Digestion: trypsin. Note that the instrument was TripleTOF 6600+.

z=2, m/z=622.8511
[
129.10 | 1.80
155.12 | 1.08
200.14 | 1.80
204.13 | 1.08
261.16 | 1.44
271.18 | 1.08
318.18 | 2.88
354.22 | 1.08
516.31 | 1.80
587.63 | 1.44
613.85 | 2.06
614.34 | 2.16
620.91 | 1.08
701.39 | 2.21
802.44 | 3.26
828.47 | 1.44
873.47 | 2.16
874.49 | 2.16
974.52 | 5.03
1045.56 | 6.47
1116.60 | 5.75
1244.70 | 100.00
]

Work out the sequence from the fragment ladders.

Precursor m/z 622.8511, charge 2+, neutral mass 1243.688 Da.

y ladder from the C-terminus, baseline water + proton = 19.018:
y2 204.13: +185.11 = maybe G + K; order not shown
y3 261.16: +57.03 = G
y4 318.18: +57.02 = G
y6 516.31: +198.13 = a gap consistent with V + V
y8 701.39: +185.08 = maybe A + N, or G + Q; order not shown
y9 802.44: +101.05 = T
y10 873.47: +71.03 = A
y11 974.52: +101.05 = T
y12 1045.56: +71.04 = A
y13 1116.60: +71.04 = A
Spacing between the final y ion and MH+: 128.09 = K

The b series is read from the N-terminus and starts from a proton (1.007):
b2 200.14: +199.13 = maybe A + K; order not shown
b3 271.18: +71.04 = A
b(n) 828.47: +557.29 = residues not identified by this step

From b 828.47, y 516.31 and the neutral mass: 99.08 = V
From b 828.47, y 318.18 and the neutral mass: 99.05 = V

The steps fix KAATAT<gap 185.08>VVGG<gap 185.11>, where a mass stands for residues that they leave open.

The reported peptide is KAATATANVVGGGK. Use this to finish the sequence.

AN weighs 185.080, for the gap of 185.08.
GK weighs 185.116, for the gap of 185.11.
Calculated mass 1243.688 Da; observed 1243.688 Da.

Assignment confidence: almost certain
Ions assigned: 129.10 y1-H2O | 200.14 b2 | 204.13 y2 | 261.16 y3 | 271.18 b3 | 318.18 y4 | 354.22 b4-H2O | 516.31 y6 | 613.85 prec-H2O++ | 614.34 prec-NH3++ | 701.39 y8 | 802.44 y9 | 828.47 b9 | 873.47 y10 | 974.52 y11 | 1045.56 y12 | 1116.60 y13 | 1244.70 prec